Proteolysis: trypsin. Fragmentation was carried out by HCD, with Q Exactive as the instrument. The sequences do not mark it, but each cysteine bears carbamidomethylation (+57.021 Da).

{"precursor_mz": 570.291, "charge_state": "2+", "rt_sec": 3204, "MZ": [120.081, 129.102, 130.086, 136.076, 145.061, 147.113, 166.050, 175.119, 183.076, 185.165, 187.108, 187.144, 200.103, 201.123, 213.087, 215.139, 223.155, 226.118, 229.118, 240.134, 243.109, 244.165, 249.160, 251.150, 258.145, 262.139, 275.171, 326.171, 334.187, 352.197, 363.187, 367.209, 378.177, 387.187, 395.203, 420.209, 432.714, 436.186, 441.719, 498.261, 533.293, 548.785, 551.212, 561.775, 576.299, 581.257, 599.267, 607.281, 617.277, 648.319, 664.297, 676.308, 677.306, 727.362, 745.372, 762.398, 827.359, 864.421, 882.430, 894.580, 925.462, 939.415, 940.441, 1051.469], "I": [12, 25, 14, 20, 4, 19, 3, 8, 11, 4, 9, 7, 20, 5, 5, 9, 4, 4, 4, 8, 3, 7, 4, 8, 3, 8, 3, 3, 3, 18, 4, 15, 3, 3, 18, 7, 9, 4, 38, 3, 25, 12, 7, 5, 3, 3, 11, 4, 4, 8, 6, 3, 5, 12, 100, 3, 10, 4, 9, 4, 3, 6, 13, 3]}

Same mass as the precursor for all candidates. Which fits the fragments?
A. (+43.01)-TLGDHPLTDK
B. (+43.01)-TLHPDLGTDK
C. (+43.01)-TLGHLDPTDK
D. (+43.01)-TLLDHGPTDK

B fits best. Matched b and y ions stand at 9 for A, 14 for B, 8 for C and 8 for D.

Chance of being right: 90%
Annotation:
129.102 y1-H2O
130.086 y1-NH3
145.061 b1
147.113 y1
201.123 internal-DL-CO
213.087 internal-PD
223.155 internal-LH-CO
229.118 internal-DL
240.134 b2-H2O
251.150 internal-LH
258.145 b2
262.139 y2
326.171 internal-PDL
363.187 y3
367.209 a3
387.187 internal-DLGT
395.203 b3
420.209 y4
432.714 y8-H2O++
441.719 y8++
498.261 y9++
533.293 y5
561.775 parent-NH3++
599.267 internal-PDLGTD
607.281 b5
648.319 y6
727.362 y7-H2O
745.372 y7
864.421 y8-H2O
882.430 y8